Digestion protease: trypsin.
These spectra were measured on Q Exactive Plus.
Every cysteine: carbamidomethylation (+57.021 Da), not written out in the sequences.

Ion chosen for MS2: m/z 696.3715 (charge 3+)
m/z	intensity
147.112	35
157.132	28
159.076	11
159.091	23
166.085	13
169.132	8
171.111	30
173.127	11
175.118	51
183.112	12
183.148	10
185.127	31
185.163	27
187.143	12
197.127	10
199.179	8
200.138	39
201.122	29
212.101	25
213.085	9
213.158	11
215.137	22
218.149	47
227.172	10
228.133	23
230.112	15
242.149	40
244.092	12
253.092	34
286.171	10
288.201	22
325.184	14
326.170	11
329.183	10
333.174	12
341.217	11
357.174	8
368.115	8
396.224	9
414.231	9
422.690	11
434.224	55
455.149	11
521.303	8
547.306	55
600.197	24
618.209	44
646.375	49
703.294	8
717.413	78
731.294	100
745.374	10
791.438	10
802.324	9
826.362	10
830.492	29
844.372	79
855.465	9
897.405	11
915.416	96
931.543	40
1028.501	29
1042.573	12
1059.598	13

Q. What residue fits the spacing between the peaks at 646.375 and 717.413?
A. Gap 71.038: alanine (A), residue mass 71.037.

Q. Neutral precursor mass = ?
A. Computed: 2086.093 Da. Method: (m/z − 1.00728) × 3.

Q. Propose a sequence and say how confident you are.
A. DHDSYLLALQTLAVITDAK
Estimated confidence: secure
Close rivals: none found

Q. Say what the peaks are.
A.
147.112	y1
157.132	int(LA-CO)
171.111	int(AV)
185.127	int(LA)
185.163	int(VI-CO)
187.143	int(TL-CO)
197.127	int(TL-H2O)
199.179	int(LL-CO)
200.138	y2-H2O
201.122	y2-NH3
212.101	int(QT-H2O)
213.158	int(VI)
215.137	int(TL)
218.149	y2
227.172	int(LL)
230.112	int(QT)
242.149	int(LQ)
253.092	b2
333.174	y3
368.115	b3
414.231	int(ALQT)
422.690	b7++
434.224	y4
455.149	b4
521.303	y10-H2O++
547.306	y5
600.197	b5-H2O
618.209	b5
646.375	y6
717.413	y7
731.294	b6
826.362	b7-H2O
830.492	y8
844.372	b7
897.405	b8-H2O
915.416	b8
931.543	y9
1028.501	b9
1042.573	y10-NH3
1059.598	y10

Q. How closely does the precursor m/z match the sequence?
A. The computed m/z is 696.3722; the error is therefore -0.9 ppm.

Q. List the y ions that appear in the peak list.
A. y1, y2, y3, y4, y5, y6, y7, y8, y9 and y10.

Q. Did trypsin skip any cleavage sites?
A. None present.

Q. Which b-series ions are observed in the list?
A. b2, b3, b4, b5, b6, b7, b8 and b9.